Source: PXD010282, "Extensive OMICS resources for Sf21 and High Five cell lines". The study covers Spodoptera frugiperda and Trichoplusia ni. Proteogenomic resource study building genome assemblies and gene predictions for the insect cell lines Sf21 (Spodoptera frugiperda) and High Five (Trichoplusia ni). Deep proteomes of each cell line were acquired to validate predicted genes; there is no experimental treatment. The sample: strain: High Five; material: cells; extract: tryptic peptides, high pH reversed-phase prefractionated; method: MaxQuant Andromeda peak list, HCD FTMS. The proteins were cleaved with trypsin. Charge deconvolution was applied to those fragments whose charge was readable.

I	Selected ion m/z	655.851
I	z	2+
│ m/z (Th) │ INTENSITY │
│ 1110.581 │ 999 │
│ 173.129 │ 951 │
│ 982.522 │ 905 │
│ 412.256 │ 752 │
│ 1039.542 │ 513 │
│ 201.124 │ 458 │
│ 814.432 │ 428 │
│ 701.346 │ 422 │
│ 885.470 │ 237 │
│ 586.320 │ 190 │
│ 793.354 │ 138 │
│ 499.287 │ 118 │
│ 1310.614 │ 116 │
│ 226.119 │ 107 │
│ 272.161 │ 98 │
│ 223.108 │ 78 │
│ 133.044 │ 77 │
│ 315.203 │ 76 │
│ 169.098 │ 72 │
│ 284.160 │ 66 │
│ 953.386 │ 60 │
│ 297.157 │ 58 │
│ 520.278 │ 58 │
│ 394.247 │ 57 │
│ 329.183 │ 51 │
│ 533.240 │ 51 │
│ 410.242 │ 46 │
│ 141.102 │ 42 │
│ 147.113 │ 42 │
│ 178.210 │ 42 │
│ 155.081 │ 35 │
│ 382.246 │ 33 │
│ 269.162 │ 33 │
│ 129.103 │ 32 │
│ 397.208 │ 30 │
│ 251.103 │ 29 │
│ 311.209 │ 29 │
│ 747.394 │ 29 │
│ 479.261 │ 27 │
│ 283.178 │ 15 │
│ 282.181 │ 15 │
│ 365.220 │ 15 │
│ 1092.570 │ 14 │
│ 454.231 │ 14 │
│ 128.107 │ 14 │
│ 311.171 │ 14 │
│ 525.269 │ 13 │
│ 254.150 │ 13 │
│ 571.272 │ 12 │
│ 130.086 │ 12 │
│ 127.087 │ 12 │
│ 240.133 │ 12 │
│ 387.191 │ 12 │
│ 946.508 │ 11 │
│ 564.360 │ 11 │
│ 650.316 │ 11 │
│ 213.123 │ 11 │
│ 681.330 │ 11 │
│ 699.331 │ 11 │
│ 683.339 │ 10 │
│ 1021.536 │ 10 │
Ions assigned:
147.113 → y1
315.203 → y3
412.256 → y4
499.287 → y5
586.320 → y6
701.346 → y7
814.432 → y8
885.470 → y9
982.522 → y10
1039.542 → y11
520.278 → y11²⁺
1110.581 → y12
201.124 → b2
272.161 → b3
329.183 → b4
129.103 → y1-H2O
130.086 → y1-NH3
394.247 → y4-H2O
683.339 → y7-H2O
1021.536 → y11-H2O
1092.570 → y12-H2O
254.150 → b3-H2O
311.171 → b4-H2O
479.261 → b6-H2O
173.129 → a2
127.087 → int GP-CO
141.102 → int PA-CO
155.081 → int GP
169.098 → int PA
226.119 → int AGP
282.181 → int PAL
297.157 → int AGPA
387.191 → int ALDS
397.208 → int PALD
571.272 → int PALDSS
Possible peptides:
- TVAGPALDSSPPAK (prob. 99%)
Molecular formula: C57H95N15O20
Calculated mass: 1309.6878 Da
Bonds covered: 11 of 13
Protein match: UBX domain-containing protein 4 (LOC113504322, A0A7E5WNQ9)
Position in protein: 162-175
Neutral mass: 1309.687 Da